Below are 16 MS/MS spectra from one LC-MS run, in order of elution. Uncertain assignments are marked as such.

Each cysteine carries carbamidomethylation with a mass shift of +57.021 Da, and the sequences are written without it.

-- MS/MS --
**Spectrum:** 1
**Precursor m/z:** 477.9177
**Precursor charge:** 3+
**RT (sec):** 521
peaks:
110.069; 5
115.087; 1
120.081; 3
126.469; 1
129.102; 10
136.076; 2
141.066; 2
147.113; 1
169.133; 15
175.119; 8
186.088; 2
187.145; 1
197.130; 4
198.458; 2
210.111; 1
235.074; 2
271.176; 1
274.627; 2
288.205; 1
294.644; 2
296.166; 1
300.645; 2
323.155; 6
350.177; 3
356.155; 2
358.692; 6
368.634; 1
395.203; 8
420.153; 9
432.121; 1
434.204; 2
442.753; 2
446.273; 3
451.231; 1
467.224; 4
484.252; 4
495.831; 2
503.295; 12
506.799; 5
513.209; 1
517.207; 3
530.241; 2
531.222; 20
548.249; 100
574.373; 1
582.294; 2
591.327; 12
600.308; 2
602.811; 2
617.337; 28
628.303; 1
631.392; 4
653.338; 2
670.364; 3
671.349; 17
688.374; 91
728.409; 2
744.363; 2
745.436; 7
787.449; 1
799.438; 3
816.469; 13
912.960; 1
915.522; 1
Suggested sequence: M(ox)SANPVANGGTIRK, probability 90%
Modified residues: oxidation on M1; Chemical formula: C58H102N20O20S; Precursor mass error: +0.9 ppm; Order taken from the database: M1-S2, A3-N4, G10-R13
What each peak is: {"y1-H2O": 129.102, "y1": 147.113, "b2": 235.074, "b4-CH4SO": 356.155, "b4": 420.153, "y10++": 506.799, "b5": 517.207, "y5": 574.373, "y6": 631.392, "y7-NH3": 728.409, "y7": 745.436, "y8-NH3": 799.438, "y8": 816.469, "y9": 915.522}

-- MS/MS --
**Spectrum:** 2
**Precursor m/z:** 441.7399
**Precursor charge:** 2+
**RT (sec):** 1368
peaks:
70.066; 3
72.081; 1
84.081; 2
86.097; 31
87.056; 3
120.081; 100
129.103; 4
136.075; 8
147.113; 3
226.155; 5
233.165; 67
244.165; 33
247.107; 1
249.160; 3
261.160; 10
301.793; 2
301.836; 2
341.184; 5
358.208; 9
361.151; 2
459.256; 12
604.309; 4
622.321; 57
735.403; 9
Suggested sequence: FLYTNPK, probability 99%
Modified residues: none; Chemical formula: C43H63N9O11; Precursor mass error: +0.6 ppm; Peptide ends: one end was not made by the enzyme; Order taken from the database: none
What each peak is: {"imm. P": 70.066, "imm. K-NH3": 84.081, "imm. L/I": 86.097, "imm. N": 87.056, "imm. F": 120.081, "y1-H2O": 129.103, "imm. Y": 136.075, "y1": 147.113, "y2-H2O": 226.155, "a2": 233.165, "y2": 244.165, "b2": 261.160, "y3-NH3": 341.184, "y3": 358.208, "y4": 459.256, "y5-H2O": 604.309, "y5": 622.321, "y6": 735.403}

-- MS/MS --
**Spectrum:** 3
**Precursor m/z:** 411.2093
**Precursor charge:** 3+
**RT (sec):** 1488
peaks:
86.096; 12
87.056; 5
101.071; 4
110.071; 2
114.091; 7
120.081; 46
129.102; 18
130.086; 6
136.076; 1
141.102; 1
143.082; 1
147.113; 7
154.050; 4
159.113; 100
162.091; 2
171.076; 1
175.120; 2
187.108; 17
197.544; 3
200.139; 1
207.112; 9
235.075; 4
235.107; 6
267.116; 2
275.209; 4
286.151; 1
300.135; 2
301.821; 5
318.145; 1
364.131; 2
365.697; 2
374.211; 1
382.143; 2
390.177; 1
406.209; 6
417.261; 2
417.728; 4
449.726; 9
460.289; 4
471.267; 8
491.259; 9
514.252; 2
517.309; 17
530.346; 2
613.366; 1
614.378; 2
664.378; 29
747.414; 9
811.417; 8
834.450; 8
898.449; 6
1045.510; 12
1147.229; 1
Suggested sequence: SVFSM(ox)FGGGAKK, probability 99%
Modified residues: oxidation on M5; Chemical formula: C55H86N14O16S; Precursor mass error: -0.5 ppm; Peptide ends: one end was not made by the enzyme; Order taken from the database: S1-V2, G8-A10
What each peak is: {"imm. F": 120.081, "y1-H2O": 129.102, "y1-NH3": 130.086, "y1": 147.113, "a2": 159.113, "b2": 187.108, "internal AK": 200.139, "internal FS-CO": 207.112, "internal SM(ox)": 235.075, "internal FS": 235.107, "y2": 275.209, "internal FSM(ox)-H2O": 364.131, "y8-CH4SO++": 374.211, "internal FSM(ox)": 382.143, "y8++": 406.209, "y9-CH4SO++": 417.728, "y9++": 449.726, "y5": 460.289, "y10-H2O++": 514.252, "y6": 517.309, "y7": 664.378, "y8-CH4SO": 747.414, "y8": 811.417, "y9-CH4SO": 834.450, "y9": 898.449, "y10": 1045.510}

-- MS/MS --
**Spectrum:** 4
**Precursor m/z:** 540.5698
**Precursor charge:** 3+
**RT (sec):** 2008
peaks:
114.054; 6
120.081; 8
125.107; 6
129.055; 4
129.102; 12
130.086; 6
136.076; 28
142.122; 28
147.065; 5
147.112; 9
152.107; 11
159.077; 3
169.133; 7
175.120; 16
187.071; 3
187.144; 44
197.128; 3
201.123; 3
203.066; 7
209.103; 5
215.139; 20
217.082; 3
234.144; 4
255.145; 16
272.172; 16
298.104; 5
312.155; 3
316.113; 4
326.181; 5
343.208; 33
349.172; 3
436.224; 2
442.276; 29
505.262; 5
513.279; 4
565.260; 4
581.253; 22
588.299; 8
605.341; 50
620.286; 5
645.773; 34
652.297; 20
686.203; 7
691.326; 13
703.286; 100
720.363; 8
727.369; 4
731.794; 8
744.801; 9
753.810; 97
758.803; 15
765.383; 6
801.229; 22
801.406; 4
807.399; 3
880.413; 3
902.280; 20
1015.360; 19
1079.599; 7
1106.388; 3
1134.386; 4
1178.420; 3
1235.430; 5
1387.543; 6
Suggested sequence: LTDETCASDYVAPR with a sodium ion in place of a proton (+21.982 Da); the site is not settled, probability 90%
What each peak is: {"imm. Y": 136.076, "internal AS": 159.077, "y1": 175.120, "a2": 187.144, "b2-H2O": 197.128, "internal SD": 203.066, "b2": 215.139, "internal TD": 217.082, "y2-NH3": 255.145, "y2": 272.172, "b3-H2O": 312.155, "y3-NH3": 326.181, "y3": 343.208, "y4": 442.276, "y5": 605.341, "y11++": 645.773, "y12++": 703.286, "y6": 720.363, "y13-H2O++": 744.801, "y13++": 753.810, "y7": 807.399, "b9": 1015.360, "b10": 1178.420, "y12-H2O": 1387.543}

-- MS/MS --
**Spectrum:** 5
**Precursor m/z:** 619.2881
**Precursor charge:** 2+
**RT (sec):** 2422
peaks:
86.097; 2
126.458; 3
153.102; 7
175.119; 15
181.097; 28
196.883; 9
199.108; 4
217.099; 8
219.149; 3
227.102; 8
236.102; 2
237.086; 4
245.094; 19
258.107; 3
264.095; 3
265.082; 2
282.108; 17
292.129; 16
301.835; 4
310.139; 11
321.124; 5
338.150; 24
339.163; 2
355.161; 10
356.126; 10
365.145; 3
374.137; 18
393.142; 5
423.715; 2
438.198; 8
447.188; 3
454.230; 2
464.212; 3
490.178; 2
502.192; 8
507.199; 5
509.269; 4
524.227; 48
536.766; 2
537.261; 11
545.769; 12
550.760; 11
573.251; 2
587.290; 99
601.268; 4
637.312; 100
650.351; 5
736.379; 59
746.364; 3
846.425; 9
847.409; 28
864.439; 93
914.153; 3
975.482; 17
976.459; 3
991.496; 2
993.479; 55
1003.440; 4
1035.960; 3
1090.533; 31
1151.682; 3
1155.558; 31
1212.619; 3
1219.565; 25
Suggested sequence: M(ox)PEQVLWM(diox)R, probability 90%
Modified residues: oxidation on M1 and dioxidation on M8; Chemical formula: C53H84N14O16S2; Precursor mass error: -1.2 ppm; Order taken from the database: none
What each peak is: {"imm. L/I": 86.097, "y1": 175.119, "b2-CH4SO": 181.097, "internal PE-CO": 199.108, "a2": 217.099, "internal PE": 227.102, "b2": 245.094, "internal EQ": 258.107, "b3-CH4SO": 310.139, "y2-NH3": 321.124, "y2": 338.150, "internal PEQ": 355.161, "b3-H2O": 356.126, "b3": 374.137, "b4-CH4SO": 438.198, "internal PEQV": 454.230, "b4": 502.192, "y3-NH3": 507.199, "y3": 524.227, "y8-H2O++": 536.766, "y8-NH3++": 537.261, "y8++": 545.769, "p-CH4SO++": 587.290, "b5": 601.268, "y4": 637.312, "b6-CH4SO": 650.351, "y5": 736.379, "y6-NH3": 847.409, "y6": 864.439, "y7-NH3": 976.459, "y7": 993.479, "y8": 1090.533}

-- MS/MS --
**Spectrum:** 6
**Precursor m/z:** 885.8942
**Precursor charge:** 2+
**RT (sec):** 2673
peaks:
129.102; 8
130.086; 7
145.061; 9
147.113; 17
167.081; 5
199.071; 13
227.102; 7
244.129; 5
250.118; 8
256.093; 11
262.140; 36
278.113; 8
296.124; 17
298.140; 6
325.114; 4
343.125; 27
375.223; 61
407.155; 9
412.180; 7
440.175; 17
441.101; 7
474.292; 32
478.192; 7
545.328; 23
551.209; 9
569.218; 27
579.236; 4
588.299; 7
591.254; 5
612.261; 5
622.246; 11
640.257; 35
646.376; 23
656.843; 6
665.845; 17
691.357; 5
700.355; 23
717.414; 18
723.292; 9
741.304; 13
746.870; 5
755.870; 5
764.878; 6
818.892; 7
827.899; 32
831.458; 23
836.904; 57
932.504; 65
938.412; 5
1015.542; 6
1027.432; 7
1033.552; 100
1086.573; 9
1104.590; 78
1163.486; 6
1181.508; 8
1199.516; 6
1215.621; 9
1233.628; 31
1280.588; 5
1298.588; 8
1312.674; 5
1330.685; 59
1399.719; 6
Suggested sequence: SGES(ph)PEATTNATAVLDK, probability 99%
Modified residues: phosphorylation on S4; Chemical formula: C69H116N19O33P; Precursor mass error: +1.0 ppm; Order taken from the database: S1-G2, E3-S4
What each peak is: {"y1-H2O": 129.102, "y1-NH3": 130.086, "b2": 145.061, "y1": 147.113, "internal PE": 227.102, "y2-H2O": 244.129, "b3-H2O": 256.093, "y2": 262.140, "internal PEA": 298.140, "b4-H3PO4": 343.125, "y3": 375.223, "b5-H3PO4": 440.175, "b4": 441.101, "y4": 474.292, "y5": 545.328, "b6-H3PO4": 569.218, "b7-H3PO4": 640.257, "y6": 646.376, "y13-H2O++": 656.843, "y13++": 665.845, "y14-H3PO4++": 700.355, "y7": 717.414, "b8-H3PO4": 741.304, "y15-H3PO4++": 764.878, "y8": 831.458, "p-H3PO4++": 836.904, "y9": 932.504, "y10-H2O": 1015.542, "b11-H3PO4": 1027.432, "y10": 1033.552, "y11-H2O": 1086.573, "y11": 1104.590, "b13-H3PO4": 1199.516, "y12-H2O": 1215.621, "y12": 1233.628, "b14-H3PO4": 1298.588, "y13-H2O": 1312.674, "y13": 1330.685}

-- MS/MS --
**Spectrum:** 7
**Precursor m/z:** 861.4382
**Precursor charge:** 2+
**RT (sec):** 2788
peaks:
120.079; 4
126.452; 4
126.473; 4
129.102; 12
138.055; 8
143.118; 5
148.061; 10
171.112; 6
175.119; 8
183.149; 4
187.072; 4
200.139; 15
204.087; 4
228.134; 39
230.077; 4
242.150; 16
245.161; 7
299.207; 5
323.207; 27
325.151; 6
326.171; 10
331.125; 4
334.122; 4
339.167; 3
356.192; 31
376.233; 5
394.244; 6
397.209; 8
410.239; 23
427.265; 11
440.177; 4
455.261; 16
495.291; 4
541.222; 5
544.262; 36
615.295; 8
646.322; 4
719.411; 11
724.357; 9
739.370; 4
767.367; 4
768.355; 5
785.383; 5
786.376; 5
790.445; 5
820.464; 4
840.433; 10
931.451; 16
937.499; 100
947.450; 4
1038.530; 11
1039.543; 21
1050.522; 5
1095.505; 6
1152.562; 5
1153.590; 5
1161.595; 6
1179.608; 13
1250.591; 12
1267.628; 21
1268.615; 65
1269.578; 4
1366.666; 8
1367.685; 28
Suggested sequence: GGIQVNN(deam)TPPKAPLDAE, probability 70% / GGIQVN(deam)NTPPKAPLDAE, probability 20%
What each peak is (first sequence): {"internal GI-CO": 143.118, "y1": 148.061, "internal GI": 171.112, "internal DA": 187.072, "a3": 200.139, "b3": 228.134, "internal NN(deam)": 230.077, "internal IQ": 242.150, "internal PPK": 323.207, "internal PLD": 326.171, "internal NN(deam)T": 331.125, "y3": 334.122, "b4-NH3": 339.167, "b4": 356.192, "internal PPKA": 394.244, "internal APLD": 397.209, "a5": 427.265, "b5": 455.261, "y5": 544.262, "y6": 615.295, "y14-NH3++": 739.370, "b8-H2O": 767.367, "b8-NH3": 768.355, "b8": 785.383, "y8": 840.433, "y9": 937.499, "y10": 1038.530, "y11": 1153.590, "b12-NH3": 1161.595, "y12-NH3": 1250.591, "y12": 1267.628, "y13": 1366.666}

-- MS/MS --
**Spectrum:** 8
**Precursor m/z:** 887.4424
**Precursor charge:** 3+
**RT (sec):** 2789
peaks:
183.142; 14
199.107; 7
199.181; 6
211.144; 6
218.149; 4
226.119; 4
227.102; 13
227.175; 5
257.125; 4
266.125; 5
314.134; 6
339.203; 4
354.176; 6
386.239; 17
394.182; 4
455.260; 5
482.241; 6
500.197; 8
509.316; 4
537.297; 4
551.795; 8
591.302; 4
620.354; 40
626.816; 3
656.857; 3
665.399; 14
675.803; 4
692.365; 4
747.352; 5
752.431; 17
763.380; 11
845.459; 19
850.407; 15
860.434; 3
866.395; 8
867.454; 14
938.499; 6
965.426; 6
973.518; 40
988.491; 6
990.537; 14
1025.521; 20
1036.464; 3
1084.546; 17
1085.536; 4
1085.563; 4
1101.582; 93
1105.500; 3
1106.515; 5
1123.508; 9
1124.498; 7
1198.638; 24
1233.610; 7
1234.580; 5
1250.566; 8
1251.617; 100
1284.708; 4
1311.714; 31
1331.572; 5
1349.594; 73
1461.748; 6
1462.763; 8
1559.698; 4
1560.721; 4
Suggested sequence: ILQHQPQQQPLPESADSPLS(ph)PAAK, probability 98%
Modified residues: phosphorylation on S20; Chemical formula: C113H183N32O40P; Precursor mass error: +1.8 ppm; Order taken from the database: Q3-Q5, P6-Q7, P12-E13, P18-S20, P21-A22, A23-K24
What each peak is: {"internal PE-CO": 199.107, "a2": 199.181, "internal PL": 211.144, "y2": 218.149, "internal QP": 226.119, "internal PE": 227.102, "b2": 227.175, "internal QQ": 257.125, "internal QH": 266.125, "internal PES": 314.134, "internal QPL": 339.203, "internal QPQ": 354.176, "y4": 386.239, "internal QHQ": 394.182, "y5-H3PO4": 455.260, "internal PESAD": 500.197, "b10-NH3++": 591.302, "b5": 620.354, "y7-H3PO4": 665.399, "y8-H3PO4": 752.431, "y7": 763.380, "b7": 845.459, "y8": 850.407, "y9-H3PO4": 867.454, "y10-H3PO4": 938.499, "y9": 965.426, "b8": 973.518, "y11-H3PO4": 1025.521, "y10": 1036.464, "b9-NH3": 1084.546, "b9": 1101.582, "y11-H2O": 1105.500, "y11": 1123.508, "b10": 1198.638, "y13-H3PO4": 1251.617, "b11": 1311.714, "y13-H2O": 1331.572, "y13": 1349.594, "y15-H3PO4": 1461.748, "y15-H3PO4 M+1": 1462.763}

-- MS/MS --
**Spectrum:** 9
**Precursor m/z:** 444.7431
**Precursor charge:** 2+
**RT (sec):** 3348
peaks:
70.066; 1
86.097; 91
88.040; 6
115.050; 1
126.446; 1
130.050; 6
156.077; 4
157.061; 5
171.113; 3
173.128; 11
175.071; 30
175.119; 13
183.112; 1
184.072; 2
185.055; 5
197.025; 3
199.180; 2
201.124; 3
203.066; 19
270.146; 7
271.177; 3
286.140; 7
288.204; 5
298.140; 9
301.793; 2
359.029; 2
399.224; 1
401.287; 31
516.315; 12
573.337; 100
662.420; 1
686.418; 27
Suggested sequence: DSLGDLLR, probability 99%
Modified residues: none; Chemical formula: C37H65N11O14; Precursor mass error: +0.5 ppm; Peptide ends: one end was not made by the enzyme; Order taken from the database: D1-S2
What each peak is: {"imm. L/I": 86.097, "a1": 88.040, "internal LG": 171.113, "internal SL-CO": 173.128, "a2": 175.071, "y1": 175.119, "internal SL-H2O": 183.112, "b2-H2O": 185.055, "internal SL": 201.124, "b2": 203.066, "y2-NH3": 271.177, "internal LGD": 286.140, "y2": 288.204, "b3-H2O": 298.140, "internal LGDL": 399.224, "y3": 401.287, "y4": 516.315, "y5": 573.337, "y6": 686.418}

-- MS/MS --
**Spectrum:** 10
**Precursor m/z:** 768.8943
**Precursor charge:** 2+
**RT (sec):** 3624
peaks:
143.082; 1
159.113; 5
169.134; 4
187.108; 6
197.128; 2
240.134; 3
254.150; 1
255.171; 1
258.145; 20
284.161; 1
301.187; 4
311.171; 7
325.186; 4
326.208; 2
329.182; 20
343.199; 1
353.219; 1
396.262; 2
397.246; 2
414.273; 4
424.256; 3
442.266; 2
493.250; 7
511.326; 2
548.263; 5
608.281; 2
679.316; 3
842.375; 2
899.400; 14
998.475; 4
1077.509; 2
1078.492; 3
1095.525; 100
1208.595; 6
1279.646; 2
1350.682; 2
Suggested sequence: SVAALPVGYADFNGR, probability 99%
Modified residues: none; Chemical formula: C69H105N19O21; Precursor mass error: +0.5 ppm; Peptide ends: one end was not made by the enzyme; Order taken from the database: S1-V2, F12-R15
What each peak is: {"internal AA": 143.082, "a2": 159.113, "internal PV-CO": 169.134, "b2": 187.108, "internal PV": 197.128, "b3-H2O": 240.134, "internal PVG": 254.150, "b3": 258.145, "a4": 301.187, "b4-H2O": 311.171, "b4": 329.182, "internal AALP": 353.219, "a5": 414.273, "b5-H2O": 424.256, "b5": 442.266, "y4": 493.250, "y10++": 548.263, "y5": 608.281, "y6": 679.316, "y7": 842.375, "y8": 899.400, "y9": 998.475, "y10-H2O": 1077.509, "y10-NH3": 1078.492, "y10": 1095.525, "y11": 1208.595, "y12": 1279.646, "y13": 1350.682}

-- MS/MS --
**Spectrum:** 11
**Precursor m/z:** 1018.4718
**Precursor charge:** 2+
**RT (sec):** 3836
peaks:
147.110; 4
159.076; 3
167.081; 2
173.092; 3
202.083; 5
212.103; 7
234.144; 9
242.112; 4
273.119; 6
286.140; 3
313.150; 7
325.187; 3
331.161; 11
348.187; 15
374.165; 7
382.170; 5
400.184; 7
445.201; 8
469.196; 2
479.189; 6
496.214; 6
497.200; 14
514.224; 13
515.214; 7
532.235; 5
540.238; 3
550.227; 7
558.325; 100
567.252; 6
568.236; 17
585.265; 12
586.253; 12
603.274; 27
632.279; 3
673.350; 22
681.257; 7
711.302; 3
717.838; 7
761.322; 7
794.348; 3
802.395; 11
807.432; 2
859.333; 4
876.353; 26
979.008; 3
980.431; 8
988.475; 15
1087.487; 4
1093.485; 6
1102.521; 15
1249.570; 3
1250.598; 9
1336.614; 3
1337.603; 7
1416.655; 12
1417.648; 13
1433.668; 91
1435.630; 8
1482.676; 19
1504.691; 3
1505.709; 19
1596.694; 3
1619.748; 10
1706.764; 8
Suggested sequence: ASATSNAPSFNWEDPLNSK, probability 99%
Modified residues: none; Chemical formula: C88H130N24O32; Precursor mass error: +0.4 ppm; Peptide ends: one end was not made by the enzyme; Order taken from the database: A1-S2, A3-T4, S5-N6, P15-L16, S18-K19
What each peak is: {"b2": 159.076, "internal AT": 173.092, "internal SN": 202.083, "b3-H2O": 212.103, "y2": 234.144, "internal SNA": 273.119, "b4-H2O": 313.150, "internal PLN": 325.187, "b4": 331.161, "y3": 348.187, "internal ATSN": 374.165, "b5-H2O": 400.184, "b6-H2O": 514.224, "b6-NH3": 515.214, "b6": 532.235, "y5": 558.325, "b7-H2O": 585.265, "b7-NH3": 586.253, "b7": 603.274, "internal PSFNW": 632.279, "y6": 673.350, "internal PSFNWE": 761.322, "y7": 802.395, "y8": 988.475, "y9": 1102.521, "y10": 1249.570, "y11": 1336.614, "y12-NH3": 1416.655, "y12-NH3 M+1": 1417.648, "y12": 1433.668, "y13": 1504.691}

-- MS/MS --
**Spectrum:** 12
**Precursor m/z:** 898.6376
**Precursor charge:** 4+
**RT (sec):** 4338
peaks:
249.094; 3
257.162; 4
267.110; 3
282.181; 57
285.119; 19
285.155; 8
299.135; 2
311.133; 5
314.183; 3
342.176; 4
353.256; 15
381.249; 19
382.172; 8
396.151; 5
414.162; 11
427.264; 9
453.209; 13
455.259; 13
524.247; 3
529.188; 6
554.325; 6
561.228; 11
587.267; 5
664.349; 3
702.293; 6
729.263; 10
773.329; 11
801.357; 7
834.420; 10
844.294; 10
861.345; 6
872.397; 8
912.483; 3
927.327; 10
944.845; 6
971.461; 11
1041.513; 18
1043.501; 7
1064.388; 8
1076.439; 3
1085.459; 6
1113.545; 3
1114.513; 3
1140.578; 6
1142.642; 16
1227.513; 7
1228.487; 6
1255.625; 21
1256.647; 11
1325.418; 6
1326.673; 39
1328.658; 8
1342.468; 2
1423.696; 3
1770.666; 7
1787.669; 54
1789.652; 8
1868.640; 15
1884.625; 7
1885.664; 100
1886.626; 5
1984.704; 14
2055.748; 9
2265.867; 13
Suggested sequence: GGVAGLVDKDEVDAPIAVPNSFDYHT(ph)DAEDEHE, probability 85% / GGVAGLVDKDEVDAPIAVPNS(ph)FDYHTDAEDEHE, probability 5% / GGVAGLVDKDEVDAPIAVPNSFDY(ph)HTDAEDEHE, probability 5%
Modified residues: phosphorylation on T26; Chemical formula: C151H224N39O61P; Precursor mass error: -4.2 ppm; Order taken from the database: G1-A4, D8-D10, P19-D23, Y24-T26, A28-E29, H32-E33
What each peak is (first sequence): {"a4": 257.162, "y2-H2O": 267.110, "internal API": 282.181, "y2": 285.119, "b4": 285.155, "internal PNS": 299.135, "a5": 314.183, "b5": 342.176, "internal PIAV": 381.249, "y3-H2O": 396.151, "y3": 414.162, "a6": 427.264, "b6": 455.259, "y4": 529.188, "b7": 554.325, "internal PNSFD": 561.228, "y6": 729.263, "y7": 844.294, "b10": 912.483, "y8-H3PO4": 927.327, "b11": 1041.513, "y9-H3PO4": 1064.388, "b12": 1140.578, "b13": 1255.625, "y10": 1325.418, "b14": 1326.673, "y11-H3PO4": 1342.468, "b15": 1423.696, "y15-H3PO4": 1787.669, "y15-NH3": 1868.640, "y15": 1885.664, "y16": 1984.704, "y17": 2055.748, "y19": 2265.867}

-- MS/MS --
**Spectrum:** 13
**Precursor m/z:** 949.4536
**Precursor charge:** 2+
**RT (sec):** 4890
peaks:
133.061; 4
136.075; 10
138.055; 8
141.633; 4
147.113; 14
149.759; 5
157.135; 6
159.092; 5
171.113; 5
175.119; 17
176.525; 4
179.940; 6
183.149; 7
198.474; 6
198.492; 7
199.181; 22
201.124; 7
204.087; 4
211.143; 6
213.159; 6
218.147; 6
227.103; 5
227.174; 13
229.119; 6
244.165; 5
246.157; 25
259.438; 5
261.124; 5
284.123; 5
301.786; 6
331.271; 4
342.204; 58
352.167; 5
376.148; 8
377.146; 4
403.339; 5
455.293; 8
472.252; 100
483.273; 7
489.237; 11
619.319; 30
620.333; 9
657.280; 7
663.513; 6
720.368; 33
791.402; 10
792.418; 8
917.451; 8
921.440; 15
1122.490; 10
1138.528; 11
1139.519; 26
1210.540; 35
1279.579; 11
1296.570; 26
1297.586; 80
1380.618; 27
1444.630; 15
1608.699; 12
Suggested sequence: LLDLM(ox)SAW(diox)EATFPEAR, probability 85%
Modified residues: oxidation on M5 and dioxidation on W8; Chemical formula: C84H128N20O28S; Precursor mass error: -0.1 ppm; Order taken from the database: S6-A7, W8-E9, P13-E14
What each peak is: {"imm. W": 159.092, "y1": 175.119, "a2": 199.181, "internal LD-CO": 201.124, "internal PE": 227.103, "b2": 227.174, "internal LD": 229.119, "y2": 246.157, "b3": 342.204, "internal SAW(diox)": 377.146, "b4": 455.293, "y4": 472.252, "internal LDLM(ox)": 489.237, "y5": 619.319, "y6": 720.368, "y7": 791.402, "p-CH4SO++": 917.451, "y9": 1138.528, "b11": 1279.579, "y11": 1296.570}

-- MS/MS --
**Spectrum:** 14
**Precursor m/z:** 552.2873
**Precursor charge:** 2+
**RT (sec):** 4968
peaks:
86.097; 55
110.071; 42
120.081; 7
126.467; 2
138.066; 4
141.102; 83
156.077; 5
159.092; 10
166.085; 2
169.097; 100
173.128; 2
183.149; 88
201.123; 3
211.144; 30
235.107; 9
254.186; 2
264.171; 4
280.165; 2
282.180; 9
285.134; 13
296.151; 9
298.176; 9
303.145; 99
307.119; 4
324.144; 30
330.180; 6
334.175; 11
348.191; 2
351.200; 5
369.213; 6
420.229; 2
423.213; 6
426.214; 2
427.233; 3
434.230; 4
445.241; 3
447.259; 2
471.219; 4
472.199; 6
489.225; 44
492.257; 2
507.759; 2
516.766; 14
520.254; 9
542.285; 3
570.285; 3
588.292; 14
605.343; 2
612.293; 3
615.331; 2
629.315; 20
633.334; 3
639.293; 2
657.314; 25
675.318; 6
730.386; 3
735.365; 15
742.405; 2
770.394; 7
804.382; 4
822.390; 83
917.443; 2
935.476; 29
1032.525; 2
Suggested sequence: APISFVWHF, probability 99%
Modified residues: none; Chemical formula: C57H74N12O11; Precursor mass error: +0.0 ppm; Peptide ends: one end was not made by the enzyme; Order taken from the database: none
What each peak is: {"imm. L/I": 86.097, "imm. H": 110.071, "imm. F": 120.081, "a2": 141.102, "imm. W": 159.092, "y1": 166.085, "b2": 169.097, "internal IS-CO": 173.128, "internal PI-CO": 183.149, "internal IS": 201.123, "internal PI": 211.144, "internal SF": 235.107, "a3": 254.186, "b3-H2O": 264.171, "internal PIS-H2O": 280.165, "b3": 282.180, "y2-H2O": 285.134, "internal WH-CO": 296.151, "internal PIS": 298.176, "y2": 303.145, "internal WH": 324.144, "internal ISF-H2O": 330.180, "internal SFV": 334.175, "internal ISF": 348.191, "b4-H2O": 351.200, "b4": 369.213, "internal VWH": 423.213, "internal PISF": 445.241, "internal ISFV": 447.259, "y3": 489.225, "y8-H2O++": 507.759, "y8++": 516.766, "internal SFVW": 520.254, "y4-H2O": 570.285, "y4": 588.292, "internal PISFVW": 730.386, "y5": 735.365, "y6-H2O": 804.382, "y6": 822.390, "y7": 935.476, "y8": 1032.525}

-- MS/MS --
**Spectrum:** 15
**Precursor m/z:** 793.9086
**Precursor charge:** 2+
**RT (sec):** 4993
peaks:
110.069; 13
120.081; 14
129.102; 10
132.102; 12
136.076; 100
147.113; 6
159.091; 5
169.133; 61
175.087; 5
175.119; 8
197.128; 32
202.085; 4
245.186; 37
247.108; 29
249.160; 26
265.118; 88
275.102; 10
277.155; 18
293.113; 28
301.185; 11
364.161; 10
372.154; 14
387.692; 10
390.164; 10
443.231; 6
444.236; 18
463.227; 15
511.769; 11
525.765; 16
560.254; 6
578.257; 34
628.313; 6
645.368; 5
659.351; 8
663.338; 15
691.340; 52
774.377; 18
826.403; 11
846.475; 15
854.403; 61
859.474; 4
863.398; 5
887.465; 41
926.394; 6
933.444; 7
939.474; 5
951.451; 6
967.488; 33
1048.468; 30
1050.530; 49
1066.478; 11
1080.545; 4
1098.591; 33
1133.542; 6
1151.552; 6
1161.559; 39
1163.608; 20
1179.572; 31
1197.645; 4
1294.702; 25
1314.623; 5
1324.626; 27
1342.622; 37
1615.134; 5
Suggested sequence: EYPVPEHVDIYLL, probability 99%
Modified residues: none; Chemical formula: C76H111N15O22; Precursor mass error: -0.1 ppm; Peptide ends: one end was not made by the enzyme; Order taken from the database: E1-Y2, P5-V8
What each peak is: {"imm. H": 110.069, "y1": 132.102, "imm. Y": 136.076, "internal PV-CO": 169.133, "internal PV": 197.128, "y2": 245.186, "internal IY-CO": 249.160, "a2": 265.118, "b2-H2O": 275.102, "internal IY": 277.155, "b2": 293.113, "internal PEH": 364.161, "b3-H2O": 372.154, "b3": 390.164, "internal VPEH": 463.227, "internal PEHVD": 578.257, "internal PVPEHV": 659.351, "internal PEHVDI": 691.340, "b8-H2O": 933.444, "b8": 951.451, "b9-H2O": 1048.468, "b9": 1066.478, "y9": 1098.591, "b10-H2O": 1161.559, "b10": 1179.572, "y10": 1197.645, "y11": 1294.702, "b11-H2O": 1324.626, "b11": 1342.622}

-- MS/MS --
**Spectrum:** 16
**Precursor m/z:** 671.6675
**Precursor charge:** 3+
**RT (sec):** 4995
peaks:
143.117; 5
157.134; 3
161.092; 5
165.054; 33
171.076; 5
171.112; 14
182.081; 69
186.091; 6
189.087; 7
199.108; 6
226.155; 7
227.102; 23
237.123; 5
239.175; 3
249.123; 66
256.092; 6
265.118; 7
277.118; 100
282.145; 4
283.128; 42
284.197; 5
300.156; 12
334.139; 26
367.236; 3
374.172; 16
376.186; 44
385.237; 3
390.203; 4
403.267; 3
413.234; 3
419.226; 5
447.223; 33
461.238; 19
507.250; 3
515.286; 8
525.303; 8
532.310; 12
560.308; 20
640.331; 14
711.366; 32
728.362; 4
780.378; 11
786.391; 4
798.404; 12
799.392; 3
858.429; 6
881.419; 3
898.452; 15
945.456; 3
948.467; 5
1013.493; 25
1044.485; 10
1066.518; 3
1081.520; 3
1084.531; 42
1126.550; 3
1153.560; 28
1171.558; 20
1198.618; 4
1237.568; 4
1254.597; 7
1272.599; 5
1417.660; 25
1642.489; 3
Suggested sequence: FEVALPEFPKEGIDASTY, probability 90%
Modified residues: none; Chemical formula: C94H137N19O30; Precursor mass error: +1.4 ppm; Peptide ends: one end was not made by the enzyme; Order taken from the database: F1-E2, P6-S16
What each peak is: {"internal VA-CO": 143.117, "internal ST-CO": 161.092, "internal ST-H2O": 171.076, "internal VA": 171.112, "y1": 182.081, "internal ST": 189.087, "internal PE-CO": 199.108, "internal PK": 226.155, "internal PE": 227.102, "a2": 249.123, "y2-H2O": 265.118, "b2": 277.118, "internal EVA-H2O": 282.145, "y2": 283.128, "internal VAL": 284.197, "internal EVA": 300.156, "internal PEF": 374.172, "b3": 376.186, "a4": 419.226, "b4": 447.223, "internal PKEGI": 525.303, "a5": 532.310, "b5": 560.308, "internal PKEGID": 640.331, "internal PEFPKE": 728.362}

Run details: The sample analysed here came from Sordaria macrospora. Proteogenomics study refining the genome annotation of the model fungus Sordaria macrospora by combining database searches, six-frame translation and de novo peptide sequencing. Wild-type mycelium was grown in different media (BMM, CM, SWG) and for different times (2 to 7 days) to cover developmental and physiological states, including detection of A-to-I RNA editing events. The sample: strain: R19027 (wild type); genotype: wild type; genome: PRJNA391581; material: mycelium; time: 7 days; medium: BMM liquid medium; method: trypsin digestion, pH 8. Digestion enzyme: trypsin.